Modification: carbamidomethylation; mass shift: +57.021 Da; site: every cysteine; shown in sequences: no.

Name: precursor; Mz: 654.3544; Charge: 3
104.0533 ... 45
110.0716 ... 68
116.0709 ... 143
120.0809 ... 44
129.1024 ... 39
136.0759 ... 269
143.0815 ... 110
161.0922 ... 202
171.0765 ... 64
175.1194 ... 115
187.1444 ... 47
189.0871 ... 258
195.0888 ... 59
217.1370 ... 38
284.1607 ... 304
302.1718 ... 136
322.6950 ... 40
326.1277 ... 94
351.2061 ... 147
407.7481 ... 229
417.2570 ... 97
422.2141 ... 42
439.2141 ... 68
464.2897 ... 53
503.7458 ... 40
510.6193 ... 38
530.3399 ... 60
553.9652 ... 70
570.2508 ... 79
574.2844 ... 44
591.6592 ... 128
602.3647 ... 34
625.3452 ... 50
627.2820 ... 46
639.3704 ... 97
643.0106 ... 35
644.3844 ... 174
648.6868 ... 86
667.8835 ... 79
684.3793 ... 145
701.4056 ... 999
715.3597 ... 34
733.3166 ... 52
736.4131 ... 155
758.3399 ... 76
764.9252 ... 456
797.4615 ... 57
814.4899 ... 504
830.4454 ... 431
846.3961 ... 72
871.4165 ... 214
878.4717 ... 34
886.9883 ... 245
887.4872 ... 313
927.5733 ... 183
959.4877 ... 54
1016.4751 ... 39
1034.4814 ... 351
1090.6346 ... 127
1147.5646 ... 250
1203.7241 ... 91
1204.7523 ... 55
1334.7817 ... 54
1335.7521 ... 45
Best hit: STLMGHMLYLLGNINKR
Reliability: 99%
Molecular formula: C86H145N25O23S2 | Theoretical neutral mass: 1960.0387 Da | Explained intensity: 86% | Cleavages seen: 15 of 16 | Taxon: Homo sapiens | Measured neutral mass: 1960.041 Da
Fragment annotation:
104.0533,imm(M)
110.0716,imm(H)
136.0759,imm(Y)
161.0922,a2
171.0765,b2-H2O
175.1194,y1
189.0871,b2
195.0888,internal GH
284.1607,b3-H2O
302.1718,b3
322.6950,y5++
326.1277,internal MGH
351.2061,y6++
407.7481,y7++
417.2570,y3
439.2141,internal LMGH
464.2897,y8++
530.3399,y4
553.9652,y14+++
574.2844,b10++
591.6592,y15+++
602.3647,y10++
625.3452,y16+++
644.3844,y5
667.8835,y11++
684.3793,y6-NH3
701.4056,y6
736.4131,y12++
758.3399,b7
764.9252,y13++
797.4615,y7-NH3
814.4899,y7
830.4454,y14++
871.4165,b8
878.4717,y15-NH3++
886.9883,y15++
887.4872,y15++ isotope
927.5733,y8
1016.4751,b9-H2O
1034.4814,b9
1090.6346,y9
1147.5646,b10
1203.7241,y10

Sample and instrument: This sample is of Homo sapiens origin. Sample details: extract: K-GG peptide immunoprecipitation; treatment: none. Protease: trypsin. How were the ions fragmented? By HCD.